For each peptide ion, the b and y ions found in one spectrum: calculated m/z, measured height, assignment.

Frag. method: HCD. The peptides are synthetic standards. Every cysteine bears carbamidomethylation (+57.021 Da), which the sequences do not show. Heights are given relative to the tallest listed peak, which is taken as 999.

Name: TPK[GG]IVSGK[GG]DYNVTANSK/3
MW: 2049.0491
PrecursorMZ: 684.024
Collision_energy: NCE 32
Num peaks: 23
147.113 260 y1
199.108 150 b2
234.145 260 y2
310.174 70 y6 2+
348.188 330 y3
419.225 330 y4
441.246 430 b3
520.273 999 y5
554.330 360 b4
577.812 90 b9 2+
619.341 649 y6
627.310 150 y10 2+
653.398 360 b5
655.820 80 y11 2+
659.344 90 b10 2+
699.336 100 y12 2+
716.365 160 b11 2+
733.384 729 y7
740.430 130 b6
748.871 90 y13 2+
797.452 100 b7
896.447 569 y8
1011.474 589 y9

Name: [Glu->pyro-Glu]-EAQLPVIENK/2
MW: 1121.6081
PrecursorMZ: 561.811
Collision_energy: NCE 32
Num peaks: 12
147.113 90 y1
183.076 70 b2
261.156 80 y2
311.135 999 b3
350.205 70 y6 2+
390.198 90 y3
424.219 60 b4
503.282 120 y4
521.272 10 b5
602.351 30 y5
699.404 729 y6
812.488 60 y7

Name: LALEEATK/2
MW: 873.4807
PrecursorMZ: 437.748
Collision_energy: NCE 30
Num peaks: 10
147.113 50 y1
185.128 390 b2
248.160 130 y2
298.213 20 b3
319.198 140 y3
345.687 70 y6 2+
448.240 210 y4
577.283 330 y5
690.367 999 y6
761.404 699 y7